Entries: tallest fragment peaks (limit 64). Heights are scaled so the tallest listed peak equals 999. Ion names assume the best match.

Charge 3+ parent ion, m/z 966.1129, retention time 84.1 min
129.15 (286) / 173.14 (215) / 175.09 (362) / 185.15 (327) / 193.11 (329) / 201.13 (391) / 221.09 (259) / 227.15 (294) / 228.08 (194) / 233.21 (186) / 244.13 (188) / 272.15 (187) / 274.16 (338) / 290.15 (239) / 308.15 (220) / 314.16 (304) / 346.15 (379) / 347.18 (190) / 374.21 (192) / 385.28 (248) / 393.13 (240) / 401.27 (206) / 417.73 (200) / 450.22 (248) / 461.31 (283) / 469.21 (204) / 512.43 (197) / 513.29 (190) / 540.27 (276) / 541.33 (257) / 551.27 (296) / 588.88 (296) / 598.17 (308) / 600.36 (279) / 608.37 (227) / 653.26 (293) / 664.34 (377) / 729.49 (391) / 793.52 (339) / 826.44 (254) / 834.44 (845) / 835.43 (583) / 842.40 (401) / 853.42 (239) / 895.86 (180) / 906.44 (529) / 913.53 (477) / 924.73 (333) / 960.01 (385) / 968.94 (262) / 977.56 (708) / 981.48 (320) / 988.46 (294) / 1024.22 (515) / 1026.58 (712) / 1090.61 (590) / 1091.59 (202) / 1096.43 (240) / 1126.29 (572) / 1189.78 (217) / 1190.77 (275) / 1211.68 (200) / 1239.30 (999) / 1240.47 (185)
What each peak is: y1 +R = 175.09, y3 +NG = 346.15, y4 +D = 461.31, y5 +F = 608.37, y7 +PE = 834.44, y7(2+) = 417.73, y8 +F = 981.48, y9 +D = 1096.43, y10 +D = 1211.68, y13(2+) +M[+15.9949]LN = 793.52, b4 = 469.21, b5 +A = 540.27, b6 +L = 653.26, b8 +SI = 853.42, a2 = 233.21, precursor-H2O(3+) = 960.01, y7 isotope = 835.43
Shortlist:
#1 IM[+15.9949]HAALSINGSTVM[+15.9949]LNDDFPEFDNGR [near certain, 99%]
Molecular formula: C123H190N34O43S2
Calculated monoisotopic mass: 2895.3167 Da
Share of listed intensity explained: 27%
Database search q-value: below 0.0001
Taxon: Mycolicibacterium smegmatis
Residues the ladder does not order: I1-A4, S7-I8, N9-V13, M14-N16, P20-E21, N24-G25

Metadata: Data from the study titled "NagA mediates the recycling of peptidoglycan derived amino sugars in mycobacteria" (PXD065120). Source species: Mycolicibacterium smegmatis. Conditions of this sample: material: whole cells; medium: Middlebrook 7H9; time: mid-exponential phase (OD600 0.8); genotype: wild type. Proteolytic enzyme: trypsin. Recorded on Orbitrap Fusion. Fragment masses are of low resolution, good to about 0.5 m/z.